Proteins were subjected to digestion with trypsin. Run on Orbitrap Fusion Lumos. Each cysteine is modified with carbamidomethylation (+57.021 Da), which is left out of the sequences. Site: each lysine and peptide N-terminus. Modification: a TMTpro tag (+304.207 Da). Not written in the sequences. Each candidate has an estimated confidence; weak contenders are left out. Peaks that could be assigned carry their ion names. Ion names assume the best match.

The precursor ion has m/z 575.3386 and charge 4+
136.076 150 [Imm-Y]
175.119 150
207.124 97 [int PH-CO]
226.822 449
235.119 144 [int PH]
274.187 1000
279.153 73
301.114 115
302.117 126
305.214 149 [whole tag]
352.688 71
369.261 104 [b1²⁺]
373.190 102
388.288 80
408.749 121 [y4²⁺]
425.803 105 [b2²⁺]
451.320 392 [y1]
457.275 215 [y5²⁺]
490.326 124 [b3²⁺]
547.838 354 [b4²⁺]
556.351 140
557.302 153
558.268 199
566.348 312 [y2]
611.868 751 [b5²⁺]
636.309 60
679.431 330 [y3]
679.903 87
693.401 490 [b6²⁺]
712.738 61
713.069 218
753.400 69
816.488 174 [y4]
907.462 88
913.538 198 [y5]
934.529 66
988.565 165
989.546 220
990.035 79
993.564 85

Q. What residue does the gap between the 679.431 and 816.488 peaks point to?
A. The gap amounts to 137.057; the matching residue is histidine (H) at residue mass 137.059.

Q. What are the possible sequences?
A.
1. KLEDQYPHLDK	0.99

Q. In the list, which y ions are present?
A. y1, y2, y3, y4 and y5.

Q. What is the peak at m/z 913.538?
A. m/z 913.538 is due to y5, that is, the last 5 residues (PHLDK), charge 1+.

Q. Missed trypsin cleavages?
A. It contains 1, located after K1.